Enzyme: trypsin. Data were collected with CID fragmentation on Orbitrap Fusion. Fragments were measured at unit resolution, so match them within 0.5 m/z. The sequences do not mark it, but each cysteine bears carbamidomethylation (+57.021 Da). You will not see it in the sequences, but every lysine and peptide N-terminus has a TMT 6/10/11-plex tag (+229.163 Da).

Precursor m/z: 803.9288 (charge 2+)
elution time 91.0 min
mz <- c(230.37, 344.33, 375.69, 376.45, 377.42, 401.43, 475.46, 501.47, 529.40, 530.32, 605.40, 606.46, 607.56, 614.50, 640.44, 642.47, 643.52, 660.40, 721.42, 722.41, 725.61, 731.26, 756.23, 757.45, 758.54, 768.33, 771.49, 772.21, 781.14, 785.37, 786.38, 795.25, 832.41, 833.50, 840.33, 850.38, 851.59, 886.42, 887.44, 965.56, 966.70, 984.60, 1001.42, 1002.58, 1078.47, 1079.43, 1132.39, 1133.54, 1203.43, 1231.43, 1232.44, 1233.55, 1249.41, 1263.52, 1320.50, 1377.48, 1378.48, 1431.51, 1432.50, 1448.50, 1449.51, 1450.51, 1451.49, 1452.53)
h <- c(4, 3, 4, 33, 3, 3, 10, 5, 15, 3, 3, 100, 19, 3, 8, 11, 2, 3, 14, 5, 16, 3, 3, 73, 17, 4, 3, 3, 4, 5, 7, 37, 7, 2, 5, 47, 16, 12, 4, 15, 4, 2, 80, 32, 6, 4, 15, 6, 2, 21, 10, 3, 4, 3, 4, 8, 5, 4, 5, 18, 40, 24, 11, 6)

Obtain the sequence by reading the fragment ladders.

The precursor sits at m/z 803.9288 with charge 2+, so the neutral mass is 1605.843 Da.

The y ions, taken from the C-terminus, build up from water plus a proton (19.018):
y1 376.45: +357.43 = K(+229.16)
y2 475.46: +99.01 = V
y3 606.46: +131.00 = M
y4 721.42: +114.96 = D
y5 850.38: +128.96 = E
y6 965.56: +115.18 = D
y7 1078.47: +112.91 = L/I
Gap between the last y ion and the whole peptide (MH+): 528.38 = a gap consistent with L/I + W, after taking off the terminal +229.16

We read the b series from the N-terminus, starting from a proton (1.007):
b(n) 344.33: +343.32 = a mass that would fit N, or G + G, after taking off the terminal +229.16
b(n) 401.43: +57.10 = G
b(n) 529.40: +127.97 = Q
b(n) 642.47: +113.07 = L/I
b(n) 757.45: +114.98 = D
b(n) 886.42: +128.97 = E
b(n) 1001.42: +115.00 = D
b(n) 1132.39: +130.97 = M
b(n) 1231.43: +99.04 = V
The whole peptide (MH+ - H2O) lies 357.41 above the last b ion, matching K(+229.16)

Reading, N- to C-terminus: <343.32>GQLDEDMVK (unresolved stretches are given as masses). Read L as L or I.

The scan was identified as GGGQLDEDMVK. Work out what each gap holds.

(tmt)-GG weighs 343.206, for the gap of 343.32.
Peptide mass: 1605.844 Da (calculated).

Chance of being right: 99%
Assignments: 606.46 = y3; 1001.42 = b8; 757.45 = b6; 850.38 = y5; 795.25 = precursor-18^2; 376.45 = y1; 1002.58 = b8 M+1; 1231.43 = b10; 607.56 = y3 M+1; 758.54 = b6 M+1; 529.40 = b4; 1132.39 = b9; 965.56 = y6; 721.42 = y4; 886.42 = b7; 642.47 = b5; 475.46 = y2; 1232.44 = b10 M+1; 832.41 = y5-18; 1133.54 = b9 M+1; 1078.47 = y7; 501.47 = a4; 722.41 = y4 M+1; 966.70 = y6 M+1; 887.44 = b7 M+1; 1079.43 = y7 M+1; 614.50 = a5; 401.43 = b3; 377.42 = y1 M+1; 530.32 = b4 M+1; 344.33 = b2; 984.60 = b8-17; 643.52 = b5 M+1